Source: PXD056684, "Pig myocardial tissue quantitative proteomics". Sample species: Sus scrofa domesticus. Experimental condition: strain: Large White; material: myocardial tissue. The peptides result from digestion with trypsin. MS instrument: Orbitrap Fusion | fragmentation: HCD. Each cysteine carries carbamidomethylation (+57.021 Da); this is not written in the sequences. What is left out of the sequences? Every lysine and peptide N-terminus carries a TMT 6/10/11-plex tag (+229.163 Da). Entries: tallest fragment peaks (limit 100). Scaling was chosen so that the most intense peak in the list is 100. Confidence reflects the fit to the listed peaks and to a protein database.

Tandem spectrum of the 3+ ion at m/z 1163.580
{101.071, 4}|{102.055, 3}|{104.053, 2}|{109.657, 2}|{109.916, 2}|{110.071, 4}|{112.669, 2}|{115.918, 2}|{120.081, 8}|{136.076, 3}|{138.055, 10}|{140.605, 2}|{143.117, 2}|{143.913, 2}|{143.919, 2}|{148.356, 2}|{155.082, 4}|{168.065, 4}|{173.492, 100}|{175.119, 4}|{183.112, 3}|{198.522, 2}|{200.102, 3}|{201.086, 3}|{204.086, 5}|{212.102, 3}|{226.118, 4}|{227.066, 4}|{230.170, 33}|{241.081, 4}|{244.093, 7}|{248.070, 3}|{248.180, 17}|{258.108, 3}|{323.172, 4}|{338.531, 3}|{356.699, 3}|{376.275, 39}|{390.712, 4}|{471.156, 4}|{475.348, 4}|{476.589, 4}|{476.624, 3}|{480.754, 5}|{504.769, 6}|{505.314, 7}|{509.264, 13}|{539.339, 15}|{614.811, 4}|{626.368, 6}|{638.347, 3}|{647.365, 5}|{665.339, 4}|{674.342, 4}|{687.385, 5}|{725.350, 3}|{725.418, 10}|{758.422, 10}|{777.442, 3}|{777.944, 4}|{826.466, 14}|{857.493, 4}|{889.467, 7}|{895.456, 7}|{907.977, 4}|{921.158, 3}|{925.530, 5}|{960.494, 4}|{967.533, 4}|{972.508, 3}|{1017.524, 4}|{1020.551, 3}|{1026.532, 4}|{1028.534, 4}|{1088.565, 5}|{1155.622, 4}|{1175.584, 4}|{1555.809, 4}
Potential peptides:
- TEVQAMAGASATLSCEVAQAQTEVTWYK | 90%
PTMs: only the fixed ones
Theoretical neutral mass: 3487.7369 Da
Intensity explained: 33%
Bonds covered: 13 of 27
Identified fragments:
376.275	y1
539.339	y2
725.418	y3
826.466	y4
925.530	y5
1155.622	y7
687.385	b4
758.422	b5
889.467	b6
960.494	b7
1017.524	b8
1088.565	b9
1175.584	b10
200.102	int(AGA)
101.071	immonium Q
102.055	immonium E
104.053	immonium M
136.076	immonium Y
230.170	cleaved tag